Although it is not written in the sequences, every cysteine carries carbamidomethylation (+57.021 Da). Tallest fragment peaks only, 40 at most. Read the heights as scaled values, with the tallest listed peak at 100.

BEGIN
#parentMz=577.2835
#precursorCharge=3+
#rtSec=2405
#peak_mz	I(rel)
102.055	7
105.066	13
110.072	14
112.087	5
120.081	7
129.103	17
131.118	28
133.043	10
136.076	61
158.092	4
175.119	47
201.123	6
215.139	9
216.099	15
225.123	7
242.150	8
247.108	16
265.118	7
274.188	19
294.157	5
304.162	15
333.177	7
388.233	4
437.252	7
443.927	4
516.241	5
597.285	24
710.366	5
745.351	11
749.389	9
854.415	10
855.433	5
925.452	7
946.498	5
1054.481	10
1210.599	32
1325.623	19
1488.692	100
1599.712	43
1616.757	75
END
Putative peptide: IQYDREAGSLCYVR [0.99]
Molecular formula: C74H116N22O24S | Theoretical neutral mass: 1728.8254 Da | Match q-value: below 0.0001
Peak assignments: immonium E at 102.055, immonium R-NH3 at 112.087, immonium C(cam) at 133.043, immonium Y at 136.076, y1-NH3 at 158.092, y1 at 175.119, int(SL) at 201.123, int(AGS) at 216.099, b2-NH3 at 225.123, b2 at 242.150, y2 at 274.188, y3 at 437.252, y4 at 597.285, y5 at 710.366, y7 at 854.415, y8 at 925.452, y9 at 1054.481, y10 at 1210.599, y11 at 1325.623, y12 at 1488.692, y13-NH3 at 1599.712, y13 at 1616.757

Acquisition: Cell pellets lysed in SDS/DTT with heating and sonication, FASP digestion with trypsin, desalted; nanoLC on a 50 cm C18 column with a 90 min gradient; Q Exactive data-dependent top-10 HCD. Recorded for this sample: material: cell pellet. Proteolytic enzyme: trypsin. These spectra were measured on Q Exactive.